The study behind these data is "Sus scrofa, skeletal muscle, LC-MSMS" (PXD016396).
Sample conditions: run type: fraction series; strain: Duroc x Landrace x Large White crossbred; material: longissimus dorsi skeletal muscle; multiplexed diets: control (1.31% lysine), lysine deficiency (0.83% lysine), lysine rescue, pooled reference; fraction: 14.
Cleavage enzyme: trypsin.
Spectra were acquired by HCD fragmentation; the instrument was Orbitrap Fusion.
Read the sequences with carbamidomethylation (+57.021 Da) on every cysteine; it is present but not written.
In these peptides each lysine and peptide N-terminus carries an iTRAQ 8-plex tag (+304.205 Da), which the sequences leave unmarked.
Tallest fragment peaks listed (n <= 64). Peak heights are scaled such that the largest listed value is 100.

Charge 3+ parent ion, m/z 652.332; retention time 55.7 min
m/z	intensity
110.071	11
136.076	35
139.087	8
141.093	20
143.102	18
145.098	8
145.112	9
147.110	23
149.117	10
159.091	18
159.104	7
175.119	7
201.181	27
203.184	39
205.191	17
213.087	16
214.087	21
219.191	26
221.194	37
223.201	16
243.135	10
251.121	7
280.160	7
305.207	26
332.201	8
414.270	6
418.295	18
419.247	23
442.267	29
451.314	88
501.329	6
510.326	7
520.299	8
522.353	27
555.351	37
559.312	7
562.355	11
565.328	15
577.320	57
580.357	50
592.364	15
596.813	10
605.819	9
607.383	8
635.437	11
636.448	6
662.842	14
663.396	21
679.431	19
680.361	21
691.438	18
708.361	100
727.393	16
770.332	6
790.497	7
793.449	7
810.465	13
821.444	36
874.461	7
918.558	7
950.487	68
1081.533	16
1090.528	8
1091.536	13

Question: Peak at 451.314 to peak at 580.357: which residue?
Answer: A difference of 129.043 is observed; it matches glutamate (E), residue mass 129.043.

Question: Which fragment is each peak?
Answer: 451.314 is y1 | 580.357 is y2 | 727.393 is y3 | 874.461 is y4 | 520.299 is b2 | 577.320 is b3 | 708.361 is b4 | 821.444 is b5 | 950.487 is b6 | 1081.533 is b7 | 663.396 is y3-CH4SO | 810.465 is y4-CH4SO | 559.312 is b3-H2O | 680.361 is a4 | 793.449 is a5

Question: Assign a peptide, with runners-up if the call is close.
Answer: NTGMIEMFM(ox)EK (confidence 0.99)